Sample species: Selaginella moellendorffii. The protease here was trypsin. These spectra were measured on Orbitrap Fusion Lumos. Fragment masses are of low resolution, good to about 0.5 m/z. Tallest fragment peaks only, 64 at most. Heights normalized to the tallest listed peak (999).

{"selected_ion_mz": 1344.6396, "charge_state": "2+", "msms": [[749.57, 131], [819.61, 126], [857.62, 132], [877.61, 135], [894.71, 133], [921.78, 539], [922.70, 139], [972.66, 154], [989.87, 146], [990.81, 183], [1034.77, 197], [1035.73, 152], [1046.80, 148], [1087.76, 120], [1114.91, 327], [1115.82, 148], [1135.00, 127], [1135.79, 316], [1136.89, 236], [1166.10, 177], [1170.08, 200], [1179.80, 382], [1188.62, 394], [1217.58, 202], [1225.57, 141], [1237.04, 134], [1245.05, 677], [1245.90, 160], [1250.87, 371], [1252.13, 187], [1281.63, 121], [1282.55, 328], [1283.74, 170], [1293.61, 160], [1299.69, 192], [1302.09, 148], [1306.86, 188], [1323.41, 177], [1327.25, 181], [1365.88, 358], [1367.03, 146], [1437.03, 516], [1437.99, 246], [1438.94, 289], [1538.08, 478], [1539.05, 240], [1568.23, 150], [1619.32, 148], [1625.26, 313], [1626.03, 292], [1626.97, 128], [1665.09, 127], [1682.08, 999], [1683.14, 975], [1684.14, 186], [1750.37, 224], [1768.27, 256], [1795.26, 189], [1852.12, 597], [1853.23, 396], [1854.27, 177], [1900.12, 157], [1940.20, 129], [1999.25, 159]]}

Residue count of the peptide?
The peptide has 26 residues.

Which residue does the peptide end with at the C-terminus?
Lysine, written K.

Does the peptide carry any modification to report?
Yes, the peptide bears oxidation on M22.

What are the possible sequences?
TVLFNDFGLGSTADDTLGDEAM[+15.9949]AAIK
Confidence in the match: near certain

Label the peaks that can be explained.
749.57: y7; 921.78: y9; 1034.77: y10; 1135.79: y11; 1250.87: y12; 1365.88: y13; 1437.03: y14; 1538.08: y15; 1682.08: y17; 1795.26: y18; 1852.12: y19; 1999.25: y20; 1114.91: y22++; 1245.05: y24++; 894.71: b8; 1438.94: b14; 1768.27: b17; 1940.20: b19; 1665.09: y17-NH3; 819.61: b7-H2O; 877.61: b8-NH3; 989.87: b9-H2O; 990.81: b9-NH3; 1046.80: b10-H2O; 1135.00: b11-NH3; 1306.86: b13-NH3; 922.70: y9 M+1; 1035.73: y10 M+1; 1136.89: y11 M+1; 1367.03: y13 M+1; 1437.99: y14 M+1; 1539.05: y15 M+1; 1683.14: y17 M+1; 1853.23: y19 M+1